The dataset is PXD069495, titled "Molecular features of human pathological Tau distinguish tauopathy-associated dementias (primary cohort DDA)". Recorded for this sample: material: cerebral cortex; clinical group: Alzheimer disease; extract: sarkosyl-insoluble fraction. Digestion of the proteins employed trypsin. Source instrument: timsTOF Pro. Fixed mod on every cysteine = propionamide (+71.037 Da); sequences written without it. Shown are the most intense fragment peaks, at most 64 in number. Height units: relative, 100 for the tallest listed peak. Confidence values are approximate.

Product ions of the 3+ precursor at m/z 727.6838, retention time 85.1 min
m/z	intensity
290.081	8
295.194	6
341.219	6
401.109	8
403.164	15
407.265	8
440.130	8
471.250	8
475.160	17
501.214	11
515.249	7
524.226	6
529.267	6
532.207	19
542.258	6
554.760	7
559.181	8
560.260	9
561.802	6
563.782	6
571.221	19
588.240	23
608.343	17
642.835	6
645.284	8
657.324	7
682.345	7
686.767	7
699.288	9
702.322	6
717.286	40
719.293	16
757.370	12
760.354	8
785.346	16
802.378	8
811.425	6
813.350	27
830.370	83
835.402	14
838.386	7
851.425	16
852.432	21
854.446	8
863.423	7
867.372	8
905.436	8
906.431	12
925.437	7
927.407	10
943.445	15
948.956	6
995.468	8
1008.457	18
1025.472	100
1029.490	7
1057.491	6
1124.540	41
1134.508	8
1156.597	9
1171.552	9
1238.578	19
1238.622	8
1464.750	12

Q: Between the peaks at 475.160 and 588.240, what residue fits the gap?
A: The distance between the peaks is 113.080, which fits the residue mass of leucine or isoleucine (L/I), 113.084.

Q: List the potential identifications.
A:
#1 GQCDLELINVCNENSLFK - high, 99%

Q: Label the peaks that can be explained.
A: int CD at 290.081, int LIN at 341.219, int CDL at 403.164, y3 at 407.265, b4 at 475.160, int CDLE at 532.207, b5-NH3 at 571.221, b5 at 588.240, y5 at 608.343, b6 at 717.286, a7 at 802.378, b7-NH3 at 813.350, b7 at 830.370, y7 at 851.425, b8-H2O at 925.437, y8 at 1025.472, b9 at 1057.491, y9 at 1124.540, y10 at 1238.578, y12 at 1464.750

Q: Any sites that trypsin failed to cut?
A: No missed cleavages.

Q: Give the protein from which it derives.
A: Clathrin heavy chain 1 (CLTC, Q00610), residues 924 to 941.